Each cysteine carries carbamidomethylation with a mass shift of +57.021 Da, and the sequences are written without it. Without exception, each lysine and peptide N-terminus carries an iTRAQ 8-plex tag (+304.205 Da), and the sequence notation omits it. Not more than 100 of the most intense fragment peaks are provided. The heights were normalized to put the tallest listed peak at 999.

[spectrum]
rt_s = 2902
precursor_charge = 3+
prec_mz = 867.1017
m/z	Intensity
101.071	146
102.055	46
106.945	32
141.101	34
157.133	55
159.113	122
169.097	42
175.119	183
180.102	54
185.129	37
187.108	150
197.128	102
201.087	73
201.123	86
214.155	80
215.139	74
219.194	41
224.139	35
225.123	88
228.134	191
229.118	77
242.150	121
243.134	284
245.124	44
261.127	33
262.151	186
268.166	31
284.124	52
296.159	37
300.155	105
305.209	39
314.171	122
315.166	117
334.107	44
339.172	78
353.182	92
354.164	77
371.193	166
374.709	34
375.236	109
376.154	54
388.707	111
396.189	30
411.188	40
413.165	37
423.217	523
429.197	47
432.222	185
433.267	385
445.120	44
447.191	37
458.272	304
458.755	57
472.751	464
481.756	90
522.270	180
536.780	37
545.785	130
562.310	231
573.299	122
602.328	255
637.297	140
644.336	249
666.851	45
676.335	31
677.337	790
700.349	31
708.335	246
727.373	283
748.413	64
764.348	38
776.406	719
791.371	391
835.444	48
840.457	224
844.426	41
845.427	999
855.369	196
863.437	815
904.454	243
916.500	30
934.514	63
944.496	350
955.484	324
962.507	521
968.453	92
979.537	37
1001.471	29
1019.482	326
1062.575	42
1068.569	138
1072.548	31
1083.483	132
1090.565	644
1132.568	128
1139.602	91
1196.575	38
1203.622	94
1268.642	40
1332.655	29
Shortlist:
1. QEDVSVQLEALDIM[Oxidation]ADM[Oxidation]LSR 0.99
Modifications: oxidation on M14 and oxidation on M17
Theoretical neutral mass: 2598.2824 Da
Bonds covered: 17 of 19
Protein: Cullin-associated NEDD8-dissociated protein 1 (Cand1, P97536)
Position in protein: 145-164
Order taken from the database: L8-A10
Peaks accounted for: 845.427 = b5-H2O, 863.437 = b5, 677.337 = b3, 776.406 = b4, 1090.565 = b7, 962.507 = b6, 791.371 = y7-CH4SO, 433.267 = b1, 944.496 = b6-H2O, 1019.482 = y18 2+, 458.272 = y4-CH4SO, 243.134 = int LE, 644.336 = y6-CH4SO, 708.335 = y6, 904.454 = y8-CH4SO, 562.310 = b2, 855.369 = y7, 228.134 = int VQ, 262.151 = y2, 175.119 = y1, 522.270 = y4, 371.193 = int QLE, 187.108 = int VS, 101.071 = immonium Q, 637.297 = y5, 1083.483 = y9, 1132.568 = y10-CH4SO, 573.299 = y5-CH4SO, 159.113 = int VS-CO, 314.171 = int LEA, 242.150 = int QL, 315.166 = int SVQ, 375.236 = y3, 300.155 = int ALD, 353.182 = int QLE-H2O, 968.453 = y8, 225.123 = int LE-H2O, 201.123 = int LS, 214.155 = int QL-CO, 229.118 = int LD, 215.139 = int LE-CO, 201.087 = int EA, 748.413 = a4, 934.514 = a6, 157.133 = int AL-CO, 376.154 = int DIM[Oxidation], 835.444 = a5, 429.197 = int EALD, 102.055 = immonium E, 245.124 = y2-NH3, 334.107 = int M[Oxidation]AD, 169.097 = int VS-H2O, 1062.575 = a7, 305.209 = intact tag, 1196.575 = y10, 296.159 = int LEA-H2O, 185.129 = int AL, 447.191 = int DIM[Oxidation]A, 261.127 = int IM[Oxidation], 1072.548 = b7-H2O, 1332.655 = y12-CH4SO

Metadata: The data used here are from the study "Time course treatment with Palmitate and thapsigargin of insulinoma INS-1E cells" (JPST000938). The biological material was derived from Rattus rattus. Conditions of this sample: material: INS-1E insulinoma cells; strain: INS-1E. Proteolytic enzyme: trypsin. Instrument: LTQ Orbitrap Velos, HCD.